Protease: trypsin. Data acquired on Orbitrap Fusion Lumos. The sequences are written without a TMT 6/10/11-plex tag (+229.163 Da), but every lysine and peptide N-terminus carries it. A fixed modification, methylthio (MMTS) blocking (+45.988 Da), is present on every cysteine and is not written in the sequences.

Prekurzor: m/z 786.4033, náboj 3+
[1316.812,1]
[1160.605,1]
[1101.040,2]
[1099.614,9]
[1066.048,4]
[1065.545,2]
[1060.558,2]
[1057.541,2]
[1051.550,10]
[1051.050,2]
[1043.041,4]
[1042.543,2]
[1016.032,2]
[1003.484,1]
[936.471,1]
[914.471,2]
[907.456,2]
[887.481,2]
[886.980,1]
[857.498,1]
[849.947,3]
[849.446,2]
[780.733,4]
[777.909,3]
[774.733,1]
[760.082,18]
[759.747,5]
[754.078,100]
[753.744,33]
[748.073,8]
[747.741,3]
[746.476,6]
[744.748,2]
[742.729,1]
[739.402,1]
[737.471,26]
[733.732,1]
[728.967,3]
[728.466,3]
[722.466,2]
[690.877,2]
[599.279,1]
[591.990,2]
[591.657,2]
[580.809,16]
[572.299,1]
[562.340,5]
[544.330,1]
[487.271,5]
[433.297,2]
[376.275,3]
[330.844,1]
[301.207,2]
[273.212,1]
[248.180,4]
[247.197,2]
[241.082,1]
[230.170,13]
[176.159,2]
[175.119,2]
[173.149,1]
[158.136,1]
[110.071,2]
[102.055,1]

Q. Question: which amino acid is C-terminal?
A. Lysine, written K.

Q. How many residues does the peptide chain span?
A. Residues: 15.

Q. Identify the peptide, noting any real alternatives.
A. AADEKGS[+79.9663]PRTEDEGK (0.99)

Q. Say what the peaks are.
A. 376.28 y1, 433.30 y2, 562.34 y3, 907.46 y6, 1160.61 y8, 580.81 y8++, 301.21 b1, 487.27 b3, 544.33 y3-H2O, 572.30 y8-NH3++, 886.98 y12-H3PO4++, 1099.61 b7-H3PO4, 849.45 b12-H3PO4++, 273.21 a1, 753.74 prec-H3PO4+++, 780.73 prec-NH3+++, 599.28 int. PRTED, 102.06 imm. E, 230.17 cleaved tag, 849.95 b12-H3PO4++ M+1, 887.48 y12-H3PO4++ M+1